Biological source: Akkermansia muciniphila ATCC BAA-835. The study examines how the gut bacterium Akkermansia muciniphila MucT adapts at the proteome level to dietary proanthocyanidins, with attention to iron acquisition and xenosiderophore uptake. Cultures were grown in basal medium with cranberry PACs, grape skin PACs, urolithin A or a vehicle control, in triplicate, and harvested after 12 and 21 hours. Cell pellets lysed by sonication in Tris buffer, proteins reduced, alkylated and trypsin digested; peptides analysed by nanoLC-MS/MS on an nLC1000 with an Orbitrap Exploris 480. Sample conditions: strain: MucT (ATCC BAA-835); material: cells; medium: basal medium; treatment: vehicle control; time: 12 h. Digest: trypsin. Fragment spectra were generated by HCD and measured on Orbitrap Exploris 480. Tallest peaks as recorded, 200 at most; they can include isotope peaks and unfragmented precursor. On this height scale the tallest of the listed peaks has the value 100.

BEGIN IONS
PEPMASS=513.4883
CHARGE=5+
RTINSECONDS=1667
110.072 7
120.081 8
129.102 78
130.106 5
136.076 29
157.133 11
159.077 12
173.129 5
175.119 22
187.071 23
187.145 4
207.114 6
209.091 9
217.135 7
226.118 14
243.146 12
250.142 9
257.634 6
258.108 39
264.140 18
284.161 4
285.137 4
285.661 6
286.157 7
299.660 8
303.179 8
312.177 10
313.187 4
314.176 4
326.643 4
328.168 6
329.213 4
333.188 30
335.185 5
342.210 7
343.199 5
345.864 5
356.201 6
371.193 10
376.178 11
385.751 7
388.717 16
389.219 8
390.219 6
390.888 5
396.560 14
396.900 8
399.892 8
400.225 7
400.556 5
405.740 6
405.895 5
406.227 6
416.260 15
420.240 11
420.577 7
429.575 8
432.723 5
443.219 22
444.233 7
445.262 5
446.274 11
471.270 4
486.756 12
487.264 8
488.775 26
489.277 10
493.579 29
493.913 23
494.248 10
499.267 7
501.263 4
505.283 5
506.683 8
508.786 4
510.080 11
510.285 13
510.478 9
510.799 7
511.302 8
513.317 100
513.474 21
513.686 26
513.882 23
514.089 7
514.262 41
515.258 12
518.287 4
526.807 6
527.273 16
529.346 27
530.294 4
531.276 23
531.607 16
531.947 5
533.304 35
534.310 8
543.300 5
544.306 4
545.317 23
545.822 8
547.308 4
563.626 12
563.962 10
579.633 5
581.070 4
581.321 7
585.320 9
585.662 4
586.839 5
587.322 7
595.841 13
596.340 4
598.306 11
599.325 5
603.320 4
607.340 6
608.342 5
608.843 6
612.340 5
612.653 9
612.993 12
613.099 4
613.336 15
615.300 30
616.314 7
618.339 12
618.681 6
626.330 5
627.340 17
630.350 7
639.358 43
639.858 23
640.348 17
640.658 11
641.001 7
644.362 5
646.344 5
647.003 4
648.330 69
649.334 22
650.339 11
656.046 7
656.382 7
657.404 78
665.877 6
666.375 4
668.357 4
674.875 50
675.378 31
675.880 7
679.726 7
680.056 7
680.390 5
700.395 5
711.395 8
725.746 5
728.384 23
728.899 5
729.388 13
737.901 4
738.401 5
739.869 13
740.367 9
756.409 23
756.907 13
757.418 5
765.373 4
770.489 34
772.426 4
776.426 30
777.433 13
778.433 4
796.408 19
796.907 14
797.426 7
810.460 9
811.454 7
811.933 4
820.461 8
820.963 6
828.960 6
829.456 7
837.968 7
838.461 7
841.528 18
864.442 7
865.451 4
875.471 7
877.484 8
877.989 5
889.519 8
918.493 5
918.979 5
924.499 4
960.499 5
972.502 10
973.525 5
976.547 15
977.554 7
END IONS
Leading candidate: NKFHALVNKYASTLSIKDSLSAR
Match probability: 99%
Alternative assignments: none
Modified residues: none
Backbone bonds with an ion: 19 of 22
Precursor neutral mass: 2562.405 Da
Residues whose order the peaks leave open: N1-K2, F3-H4, S21-A22
Ion assignments:
175.119	y_1
333.188	y_3
446.274	y_4
533.304	y_5
648.330	y_6
776.426	y_7
388.717	y_7++
889.519	y_8
445.262	y_8++
976.547	y_9
488.775	y_9++
545.317	y_10++
595.841	y_11++
639.358	y_12++
674.875	y_13++
756.409	y_14++
820.461	y_15++
547.308	y_15+++
877.484	y_16++
585.320	y_16+++
618.339	y_17+++
656.046	y_18+++
679.726	y_19+++
243.146	b_2
527.273	b_4
264.140	b_4++
598.306	b_5
299.660	b_5++
711.395	b_6
356.201	b_6++
810.460	b_7
405.740	b_7++
924.499	b_8
526.807	b_9++
405.895	b_10+++
429.575	b_11+++
737.901	b_13++
586.839	y_11-H2O++
587.322	y_11-NH3++
630.350	y_12-H2O++
665.877	y_13-H2O++
811.454	y_15-H2O++
811.933	y_15-NH3++
918.493	y_17-NH3++
226.118	b_2-NH3
518.287	b_9-NH3++
599.325	b_10-H2O++
728.899	b_13-H2O++
510.080	parent-NH3^5
159.077	internal AS
285.137	internal FH
110.072	immonium H
120.081	immonium F
136.076	immonium Y
389.219	y_7++ isotope
406.227	b_10+++ isotope
489.277	y_9++ isotope
510.285	parent-NH3^5 isotope
534.310	y_5 isotope
545.822	y_10++ isotope
596.340	y_11++ isotope
639.858	y_12++ isotope
649.334	y_6 isotope
650.339	y_6 2nd isotope
656.382	y_18+++ isotope
666.375	y_13-H2O++ isotope
675.378	y_13++ isotope
675.880	y_13++ 2nd isotope
680.056	y_19+++ isotope
680.390	y_19+++ 2nd isotope
738.401	b_13++ isotope
756.907	y_14++ isotope
777.433	y_7 isotope
778.433	y_7 2nd isotope
820.963	y_15++ isotope
877.989	y_16++ isotope
977.554	y_9 isotope
Likely co-fragmented peptide: DAAIQLLQR [z=2] - b_2 187.071, b_3 258.108, y_2 303.179, b_4 371.193, y_3 416.260, y_4 529.346, b_6 612.340, y_5 657.404, y_6 770.489, y_7 841.528